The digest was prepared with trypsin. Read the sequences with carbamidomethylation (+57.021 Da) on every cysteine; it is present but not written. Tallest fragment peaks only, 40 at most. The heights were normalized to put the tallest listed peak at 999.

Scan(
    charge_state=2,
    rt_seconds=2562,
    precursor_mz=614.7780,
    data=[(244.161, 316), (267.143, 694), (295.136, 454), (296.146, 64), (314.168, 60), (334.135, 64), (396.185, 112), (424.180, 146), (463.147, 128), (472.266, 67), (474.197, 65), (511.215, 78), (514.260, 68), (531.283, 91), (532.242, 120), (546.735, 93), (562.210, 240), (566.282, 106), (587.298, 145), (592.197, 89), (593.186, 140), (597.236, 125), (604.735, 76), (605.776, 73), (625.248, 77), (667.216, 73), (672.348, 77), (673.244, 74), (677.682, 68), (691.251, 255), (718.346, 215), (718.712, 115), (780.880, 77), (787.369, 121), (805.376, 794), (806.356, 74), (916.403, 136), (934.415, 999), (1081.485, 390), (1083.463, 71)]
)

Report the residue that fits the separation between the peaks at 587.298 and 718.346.
The spacing comes out at 131.048. That corresponds to methionine (M), residue mass 131.040.

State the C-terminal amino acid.
Lysine, symbol K.

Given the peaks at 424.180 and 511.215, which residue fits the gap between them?
gap=87.035; residue=serine (S); residue mass=87.032

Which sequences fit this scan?
FFESMDEVPK (0.99)

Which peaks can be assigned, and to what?
396.185 is a3; 424.180 is b3; 463.147 is int(ESMD); 511.215 is b4; 532.242 is y9-H2O²⁺; 587.298 is y5; 605.776 is parent-H2O²⁺; 718.346 is y6; 787.369 is y7-H2O; 805.376 is y7; 916.403 is y8-H2O; 934.415 is y8; 1081.485 is y9

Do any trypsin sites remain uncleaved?
Missed cleavages: none.

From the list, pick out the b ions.
b3 and b4.

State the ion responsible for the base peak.
Identity of m/z 934.415: y8 - the last 8 residues (ESMDEVPK), charge 1+.